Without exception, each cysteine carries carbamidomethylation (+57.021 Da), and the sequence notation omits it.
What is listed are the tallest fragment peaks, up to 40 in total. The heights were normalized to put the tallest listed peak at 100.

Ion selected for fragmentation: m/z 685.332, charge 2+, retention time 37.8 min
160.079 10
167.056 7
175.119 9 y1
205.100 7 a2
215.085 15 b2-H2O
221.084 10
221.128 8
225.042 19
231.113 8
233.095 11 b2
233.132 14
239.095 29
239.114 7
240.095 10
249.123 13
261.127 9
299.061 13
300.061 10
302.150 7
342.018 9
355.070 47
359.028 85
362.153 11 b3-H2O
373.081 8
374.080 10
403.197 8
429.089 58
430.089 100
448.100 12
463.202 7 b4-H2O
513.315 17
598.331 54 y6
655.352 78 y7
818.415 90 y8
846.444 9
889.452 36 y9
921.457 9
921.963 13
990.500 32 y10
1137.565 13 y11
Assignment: MTFTAYGPPAASR (prob. 0.99)
Molecular formula: C61H92N16O18S; Calculated monoisotopic mass: 1368.6496 Da; Explained intensity: 40%; Backbone bonds with an ion: 7 of 12; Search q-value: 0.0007

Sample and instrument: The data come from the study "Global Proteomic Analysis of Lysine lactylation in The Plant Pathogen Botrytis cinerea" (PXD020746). Recorded for this sample: organism: Botrytis cinerea; strain: B05.10; material: mycelium; genotype: wild type; medium: YEPD; extract: anti-lactyllysine enriched tryptic peptides. Cleaved with trypsin. Mass spectrometer Q Exactive HF, fragmentation HCD.